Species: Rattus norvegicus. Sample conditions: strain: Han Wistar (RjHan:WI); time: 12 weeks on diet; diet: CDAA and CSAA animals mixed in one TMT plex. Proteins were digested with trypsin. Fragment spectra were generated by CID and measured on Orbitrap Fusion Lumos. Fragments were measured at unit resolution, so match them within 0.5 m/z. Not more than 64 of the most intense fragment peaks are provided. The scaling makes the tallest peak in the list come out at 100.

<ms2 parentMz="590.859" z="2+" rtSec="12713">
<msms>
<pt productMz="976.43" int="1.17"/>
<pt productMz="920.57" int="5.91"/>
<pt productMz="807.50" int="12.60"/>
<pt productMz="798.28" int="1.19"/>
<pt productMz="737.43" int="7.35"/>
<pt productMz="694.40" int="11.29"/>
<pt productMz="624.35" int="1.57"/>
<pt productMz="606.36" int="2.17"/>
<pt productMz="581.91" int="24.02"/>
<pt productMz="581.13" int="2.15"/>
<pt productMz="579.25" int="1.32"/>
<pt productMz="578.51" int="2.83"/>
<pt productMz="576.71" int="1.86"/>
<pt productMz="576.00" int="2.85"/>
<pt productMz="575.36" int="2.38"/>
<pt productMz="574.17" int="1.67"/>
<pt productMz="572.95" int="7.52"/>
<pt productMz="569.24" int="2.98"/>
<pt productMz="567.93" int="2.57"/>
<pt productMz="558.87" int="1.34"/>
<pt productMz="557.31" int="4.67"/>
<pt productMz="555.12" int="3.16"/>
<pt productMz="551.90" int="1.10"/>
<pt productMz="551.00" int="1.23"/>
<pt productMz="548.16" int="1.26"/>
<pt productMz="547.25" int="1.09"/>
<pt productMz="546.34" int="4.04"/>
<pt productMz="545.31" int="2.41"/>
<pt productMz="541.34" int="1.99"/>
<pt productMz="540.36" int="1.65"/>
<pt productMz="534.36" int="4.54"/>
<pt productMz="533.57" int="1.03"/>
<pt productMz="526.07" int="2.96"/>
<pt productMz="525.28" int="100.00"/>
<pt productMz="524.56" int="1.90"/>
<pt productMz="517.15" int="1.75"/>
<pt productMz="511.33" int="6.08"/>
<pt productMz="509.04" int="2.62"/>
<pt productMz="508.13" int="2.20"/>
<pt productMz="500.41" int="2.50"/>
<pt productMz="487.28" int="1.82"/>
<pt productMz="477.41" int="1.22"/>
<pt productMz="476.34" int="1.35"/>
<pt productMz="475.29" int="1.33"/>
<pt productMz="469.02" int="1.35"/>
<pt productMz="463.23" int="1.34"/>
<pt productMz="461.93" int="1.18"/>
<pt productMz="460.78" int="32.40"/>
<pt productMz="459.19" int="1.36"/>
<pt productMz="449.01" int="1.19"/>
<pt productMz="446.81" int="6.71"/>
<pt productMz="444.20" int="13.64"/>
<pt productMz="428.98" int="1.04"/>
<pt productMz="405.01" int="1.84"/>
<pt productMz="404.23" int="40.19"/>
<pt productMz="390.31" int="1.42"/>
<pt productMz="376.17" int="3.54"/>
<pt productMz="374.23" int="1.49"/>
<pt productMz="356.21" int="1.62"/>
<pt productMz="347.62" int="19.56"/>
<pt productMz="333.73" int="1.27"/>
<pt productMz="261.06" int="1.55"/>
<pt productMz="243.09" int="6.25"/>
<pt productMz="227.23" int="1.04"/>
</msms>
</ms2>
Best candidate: (tmt)-VDIHLLEL - confident, 99%
Mods: a TMT 6/10/11-plex tag on the N-terminus
Molecular formula: C52[13C]4H94N11[15N]O15
Theoretical neutral mass: 1179.7066 Da
Bond coverage: 6 of 7
Neutral mass: 1179.703 Da
Order not fixed by the main ion series: V1-D2
Peak identities:
243.09  y2-H2O
347.62  b4^2+
404.23  b5^2+
444.20  b2
460.78  b6^2+
525.28  b7^2+
557.31  b3
581.91  prec-H2O^2+
606.36  y5-H2O
694.40  b4
737.43  y6
807.50  b5
920.57  b6